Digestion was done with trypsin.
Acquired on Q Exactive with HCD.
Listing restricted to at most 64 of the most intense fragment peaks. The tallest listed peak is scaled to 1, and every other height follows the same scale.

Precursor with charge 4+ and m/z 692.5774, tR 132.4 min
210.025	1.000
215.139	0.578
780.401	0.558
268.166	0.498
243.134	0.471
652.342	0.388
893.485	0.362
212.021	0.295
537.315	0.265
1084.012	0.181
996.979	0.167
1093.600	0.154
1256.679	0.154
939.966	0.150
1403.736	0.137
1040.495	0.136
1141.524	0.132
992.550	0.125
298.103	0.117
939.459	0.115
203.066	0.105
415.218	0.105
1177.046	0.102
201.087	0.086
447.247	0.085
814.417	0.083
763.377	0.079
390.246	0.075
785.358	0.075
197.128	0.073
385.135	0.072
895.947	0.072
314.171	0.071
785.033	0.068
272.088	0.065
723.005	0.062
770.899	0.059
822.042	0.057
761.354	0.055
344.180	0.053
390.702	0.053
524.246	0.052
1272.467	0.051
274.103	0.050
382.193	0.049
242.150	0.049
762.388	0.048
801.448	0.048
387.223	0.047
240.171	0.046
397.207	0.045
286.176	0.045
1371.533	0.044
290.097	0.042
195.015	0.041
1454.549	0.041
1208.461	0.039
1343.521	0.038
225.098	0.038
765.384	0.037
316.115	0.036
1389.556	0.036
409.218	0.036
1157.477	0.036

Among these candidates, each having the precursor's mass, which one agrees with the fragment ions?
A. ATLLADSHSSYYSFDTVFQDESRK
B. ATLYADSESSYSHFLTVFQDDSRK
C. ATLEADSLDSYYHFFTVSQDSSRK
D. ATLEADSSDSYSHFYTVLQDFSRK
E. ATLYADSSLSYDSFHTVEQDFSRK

Best fit: D
Count of matched b and y ions: 3 for A, 2 for B, 10 for C, 24 for D and 6 for E.

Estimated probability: 99%
Marked peaks: internal-TL-18 = 197.128, internal-EA = 201.087, internal-DS = 203.066, internal-TL = 215.139, internal-SH = 225.098, internal-LQ = 242.150, internal-LE = 243.134, b3-18 = 268.166, internal-DSS-18 = 272.088, internal-ADS = 274.103, b3 = 286.176, internal-DSS = 290.097, internal-EAD-18 = 298.103, internal-LEA = 314.171, internal-EAD = 316.115, internal-TLE = 344.180, y6-17^2+ = 382.193, a4 = 387.223, y3 = 390.246, y6^2+ = 390.702, b4-18 = 397.207, b4 = 415.218, y7^2+ = 447.247, y4 = 537.315, y5 = 652.342, y18^3+ = 723.005, y19^3+ = 761.354, y6-18 = 762.388, y6-17 = 763.377, y12^2+ = 770.899, y6 = 780.401, y20^3+ = 785.033, y13^2+ = 814.417, y7 = 893.485, y14^2+ = 895.947, y15^2+ = 939.459, y15^2+ M+1 = 939.966, y8 = 992.550, y16^2+ = 996.979, y17^2+ = 1040.495, y18^2+ = 1084.012, y9 = 1093.600, y19^2+ = 1141.524, y20^2+ = 1177.046, y11 = 1403.736